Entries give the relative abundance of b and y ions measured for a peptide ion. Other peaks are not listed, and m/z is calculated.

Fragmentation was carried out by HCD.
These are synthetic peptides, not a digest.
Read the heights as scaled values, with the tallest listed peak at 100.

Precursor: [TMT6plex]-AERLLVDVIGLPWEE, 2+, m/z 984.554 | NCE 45
mz 148.060 intensity 2 (y1)
mz 277.103 intensity 2 (y2)
mz 301.207 intensity 8 (b1)
mz 430.250 intensity 10 (b2)
mz 463.182 intensity 3 (y3)
mz 513.811 intensity 100 (b7²⁺)
mz 560.235 intensity 3 (y4)
mz 563.345 intensity 11 (b8²⁺)
mz 586.351 intensity 10 (b3)
mz 619.887 intensity 4 (b9²⁺)
mz 648.398 intensity 10 (b10²⁺)
mz 699.435 intensity 2 (b4)
mz 812.519 intensity 3 (b5)
mz 911.588 intensity 3 (b6)
mz 1026.615 intensity 37 (b7)
mz 1125.683 intensity 4 (b8)
mz 1295.788 intensity 5 (b10)

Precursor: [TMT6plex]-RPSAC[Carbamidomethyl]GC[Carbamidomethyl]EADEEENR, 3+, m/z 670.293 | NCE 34
mz 175.119 intensity 30 (y1)
mz 193.639 intensity 8 (b1²⁺)
mz 285.682 intensity 5 (b3²⁺)
mz 289.162 intensity 99 (y2)
mz 321.200 intensity 10 (b4²⁺)
mz 386.271 intensity 12 (b1)
mz 401.216 intensity 17 (b5²⁺)
mz 418.204 intensity 30 (y3)
mz 429.726 intensity 17 (b6²⁺)
mz 431.680 intensity 1 (y7²⁺)
mz 509.742 intensity 26 (b7²⁺)
mz 547.247 intensity 26 (y4)
mz 574.263 intensity 76 (b8²⁺)
mz 576.217 intensity 3 (y9²⁺)
mz 609.781 intensity 33 (b9²⁺)
mz 641.393 intensity 2 (b4)
mz 667.295 intensity 100 (b10²⁺)
mz 676.290 intensity 38 (y5)
mz 684.743 intensity 1 (y11²⁺)
mz 731.816 intensity 26 (b11²⁺)
mz 791.317 intensity 16 (y6)
mz 796.338 intensity 25 (b12²⁺)
mz 812.304 intensity 2 (y14²⁺)
mz 858.445 intensity 1 (b6)
mz 860.859 intensity 35 (b13²⁺)
mz 862.354 intensity 19 (y7)
mz 917.880 intensity 9 (b14²⁺)
mz 991.396 intensity 7 (y8)
mz 1151.427 intensity 1 (y9)
mz 1208.448 intensity 1 (y10)

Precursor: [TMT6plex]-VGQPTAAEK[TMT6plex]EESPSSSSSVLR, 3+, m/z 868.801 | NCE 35
mz 175.119 intensity 74 (y1)
mz 288.203 intensity 6 (y2)
mz 329.239 intensity 55 (b1)
mz 386.260 intensity 42 (b2)
mz 387.271 intensity 10 (y3)
mz 474.303 intensity 6 (y4)
mz 514.319 intensity 100 (b3)
mz 561.336 intensity 6 (y5)
mz 648.367 intensity 6 (y6)
mz 670.901 intensity 19 (b9²⁺)
mz 712.419 intensity 13 (b5)
mz 735.422 intensity 29 (b10²⁺)
mz 783.456 intensity 16 (b6)
mz 799.943 intensity 39 (b11²⁺)
mz 811.433 intensity 26 (y13²⁺)
mz 822.432 intensity 6 (y8)
mz 843.459 intensity 32 (b12²⁺)
mz 854.493 intensity 16 (b7)
mz 875.955 intensity 10 (y14²⁺)
mz 911.473 intensity 19 (y15²⁺)
mz 919.484 intensity 52 (y9)
mz 935.502 intensity 6 (b14²⁺)
mz 946.992 intensity 13 (y16²⁺)
mz 979.018 intensity 3 (b15²⁺)
mz 983.536 intensity 19 (b8)
mz 997.516 intensity 6 (y17²⁺)
mz 1006.516 intensity 58 (y10)
mz 1022.534 intensity 6 (b16²⁺)
mz 1046.042 intensity 68 (y18²⁺)
mz 1066.050 intensity 6 (b17²⁺)
mz 1109.566 intensity 16 (b18²⁺)
mz 1110.071 intensity 10 (y19²⁺)
mz 1135.559 intensity 29 (y11)
mz 1138.582 intensity 29 (y20²⁺)
mz 1159.100 intensity 6 (b19²⁺)
mz 1215.642 intensity 23 (b20²⁺)
mz 1264.602 intensity 26 (y12)
mz 1621.859 intensity 6 (y13)
mz 1750.902 intensity 3 (y14)
mz 1821.939 intensity 6 (y15)
mz 1892.976 intensity 3 (y16)